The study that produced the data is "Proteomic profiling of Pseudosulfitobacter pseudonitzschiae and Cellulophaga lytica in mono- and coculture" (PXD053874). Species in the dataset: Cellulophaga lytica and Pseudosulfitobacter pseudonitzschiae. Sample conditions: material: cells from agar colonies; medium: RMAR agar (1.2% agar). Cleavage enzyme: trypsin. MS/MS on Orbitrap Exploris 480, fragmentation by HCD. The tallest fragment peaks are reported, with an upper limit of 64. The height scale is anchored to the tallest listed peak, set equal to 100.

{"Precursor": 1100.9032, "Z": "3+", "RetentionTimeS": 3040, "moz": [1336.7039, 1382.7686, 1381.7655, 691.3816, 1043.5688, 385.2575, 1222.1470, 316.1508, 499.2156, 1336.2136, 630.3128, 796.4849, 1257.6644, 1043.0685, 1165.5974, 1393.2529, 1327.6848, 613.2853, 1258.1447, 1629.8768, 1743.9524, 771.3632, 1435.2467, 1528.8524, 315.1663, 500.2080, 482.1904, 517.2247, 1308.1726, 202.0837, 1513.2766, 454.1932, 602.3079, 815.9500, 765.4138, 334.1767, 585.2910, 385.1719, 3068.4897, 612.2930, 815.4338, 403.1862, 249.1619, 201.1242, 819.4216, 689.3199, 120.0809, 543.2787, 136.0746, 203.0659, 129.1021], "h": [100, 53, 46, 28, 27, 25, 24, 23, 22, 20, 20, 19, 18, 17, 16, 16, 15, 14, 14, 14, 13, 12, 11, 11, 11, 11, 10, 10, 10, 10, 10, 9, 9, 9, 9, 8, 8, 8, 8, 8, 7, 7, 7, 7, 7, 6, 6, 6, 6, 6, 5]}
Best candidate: SDISNIGTALEDGWVITFPQGTTTPWKPLR
Estimated confidence: fairly confident
Other candidates: none close
Matched intensity: 57% | Cleavages seen: 11 of 29 | From protein: Phospholipid/glycerol acyltransferase (Celly_0202, F0RGL2) | Peptide ends: one end was not made by the enzyme | Order taken from the database: S1-D2, G7-D12, G13-I16, P19-T24, P25-K27, P28-R30
Labelled peaks:
- y12 iso1, 1382.77
- y12, 1381.77
- y12^2+, 691.38
- y18^2+ iso1, 1043.57
- y3, 385.26
- b3, 316.15
- b5-18, 499.22
- y24^2+, 1336.21
- b6, 630.31
- y6, 796.48
- y18^2+, 1043.07
- y24-17^2+, 1327.68
- b6-17, 613.29
- y14, 1629.88
- b8-17, 771.36
- y13, 1528.85
- int. ISN, 315.17
- b5-17, 500.21
- b5, 517.22
- int. SN, 202.08
- b4-18, 385.17
- b6-18, 612.29
- y14^2+, 815.43
- b4, 403.19
- int. IS, 201.12
- imm(F), 120.08
- b2, 203.07